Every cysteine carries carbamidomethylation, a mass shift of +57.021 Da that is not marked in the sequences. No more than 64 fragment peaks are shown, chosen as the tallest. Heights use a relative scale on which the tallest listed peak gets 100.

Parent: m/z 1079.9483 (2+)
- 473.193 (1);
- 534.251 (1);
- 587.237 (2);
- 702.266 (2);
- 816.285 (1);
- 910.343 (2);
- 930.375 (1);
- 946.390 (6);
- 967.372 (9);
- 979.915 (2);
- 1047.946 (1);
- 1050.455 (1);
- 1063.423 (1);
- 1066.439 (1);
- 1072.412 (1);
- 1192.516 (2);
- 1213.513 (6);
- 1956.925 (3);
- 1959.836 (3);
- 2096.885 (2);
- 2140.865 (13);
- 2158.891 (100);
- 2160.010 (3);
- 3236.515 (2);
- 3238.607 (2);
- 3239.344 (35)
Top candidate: AEGQSNDMIFVGNM[+15.9949]DNDGTK
Conf.: good, 90%
Mods: oxidation on M14
Elemental formula: C86H135N25O36S2
Theoretical neutral mass: 2157.8943 Da
Explained intensity: 67%
Bonds covered: 9 of 19
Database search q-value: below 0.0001
Source protein: Lactadherin-like isoform X1 (LOC113066877, A0A6P6MDZ2)
Location: 256-275
Peak assignments:
473.193	b5
534.251	y5
587.237	b6
702.266	b7
816.285	b8-17
910.343	y8
946.390	b9
967.372	y9
979.915	y18^2
1047.946	precursor-64^2
1066.439	y10
1192.516	b11
1213.513	y11
2158.891	precursor

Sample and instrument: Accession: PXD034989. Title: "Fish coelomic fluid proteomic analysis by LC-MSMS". enzyme=trypsin. Note that the instrument was timsTOF Pro.